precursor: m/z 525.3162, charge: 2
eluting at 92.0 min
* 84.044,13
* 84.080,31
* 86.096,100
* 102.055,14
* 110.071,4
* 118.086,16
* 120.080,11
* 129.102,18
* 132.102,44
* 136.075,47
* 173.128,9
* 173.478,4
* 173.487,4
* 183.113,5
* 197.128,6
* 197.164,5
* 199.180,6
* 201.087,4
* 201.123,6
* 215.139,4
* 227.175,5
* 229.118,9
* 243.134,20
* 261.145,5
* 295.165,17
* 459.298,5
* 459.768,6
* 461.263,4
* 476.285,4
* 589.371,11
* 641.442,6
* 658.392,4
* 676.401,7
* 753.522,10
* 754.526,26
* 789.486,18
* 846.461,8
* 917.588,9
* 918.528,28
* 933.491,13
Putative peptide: KLSFISLEL
Match probability: 99%
Other candidates: nothing close
Modified residues: none; Chemical formula: C50H84N10O14; Precursor error: +1.0 ppm; Bond coverage: 5 of 8; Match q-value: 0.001; Protein: Leucine-rich repeat-containing protein 40 (LRRC40, Q9H9A6); Position in protein: 460-468; Protein's organism: Homo sapiens; Measured neutral mass: 1048.618 Da; Residues whose order the peaks leave open: K1-F4
Labelled peaks: 84.04 imm(E-H2O), 84.08 imm(K-NH3), 86.10 imm(L/I), 102.06 imm(E), 120.08 imm(F), 132.10 y1, 173.13 LS-CO internal, 183.11 LS-H2O internal, 201.12 LS internal, 243.13 y2-H2O, 261.15 y2, 459.77 b8²⁺, 461.26 y4, 476.29 b4, 589.37 b5, 658.39 b6-H2O, 676.40 b6, 789.49 b7, 918.53 b8

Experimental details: This one is from Homo sapiens. Experimental condition: run type: fraction series; strain: SK-N-MC expressing HLA-A*02:01; material: cells; health: Ewing sarcoma; treatment: interferon gamma; dose: 100 IU/mL; time: 24 h; extract: HLA class I peptides (bb7.2 immunoprecipitation); fraction: 9. No protease was used to prepare these peptides. Spectra from Orbitrap Fusion, fragmentation method HCD.